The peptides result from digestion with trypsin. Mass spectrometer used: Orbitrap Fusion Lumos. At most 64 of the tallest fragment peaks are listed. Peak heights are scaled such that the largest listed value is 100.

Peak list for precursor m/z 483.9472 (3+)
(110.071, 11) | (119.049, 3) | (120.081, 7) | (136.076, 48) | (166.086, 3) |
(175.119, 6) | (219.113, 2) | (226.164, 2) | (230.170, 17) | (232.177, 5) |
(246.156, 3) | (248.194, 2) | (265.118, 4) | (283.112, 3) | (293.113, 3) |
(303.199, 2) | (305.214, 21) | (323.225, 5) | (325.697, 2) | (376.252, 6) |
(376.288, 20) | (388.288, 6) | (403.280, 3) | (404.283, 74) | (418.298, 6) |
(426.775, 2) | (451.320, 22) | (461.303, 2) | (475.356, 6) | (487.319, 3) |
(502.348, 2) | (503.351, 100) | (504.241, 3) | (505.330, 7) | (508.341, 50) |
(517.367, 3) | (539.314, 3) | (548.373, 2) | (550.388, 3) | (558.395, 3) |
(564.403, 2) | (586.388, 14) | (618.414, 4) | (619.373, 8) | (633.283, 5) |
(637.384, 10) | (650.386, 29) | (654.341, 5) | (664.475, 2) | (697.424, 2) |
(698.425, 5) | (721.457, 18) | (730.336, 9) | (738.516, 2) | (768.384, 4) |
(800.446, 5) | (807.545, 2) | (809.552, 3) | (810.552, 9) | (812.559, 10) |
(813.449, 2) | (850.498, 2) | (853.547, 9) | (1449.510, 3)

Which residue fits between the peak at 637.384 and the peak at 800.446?
Here the gap is 163.062, a match for tyrosine (Y) with its residue mass of 163.063.

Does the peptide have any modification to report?
Yes. On the peptide: a TMTpro tag on the N-terminus, oxidation on M3 and a TMTpro tag on K7.

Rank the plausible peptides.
{"(tmtpro)-VVM(ox)YEGK(tmtpro)": 0.99}

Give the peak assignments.
136.076 immonium Y
226.164 y1(2+)
265.118 internal YE-CO
293.113 internal YE
305.214 intact tag
376.288 a1
404.283 b1
451.320 y1
475.356 a2
503.351 b2
508.341 y2
586.388 b3-CH4SO
619.373 y3-H2O
637.384 y3
650.386 b3
800.446 y4
813.449 b4

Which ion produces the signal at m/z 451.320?
The signal at m/z 451.320 is annotated y1: the last residue (K), charge 1+.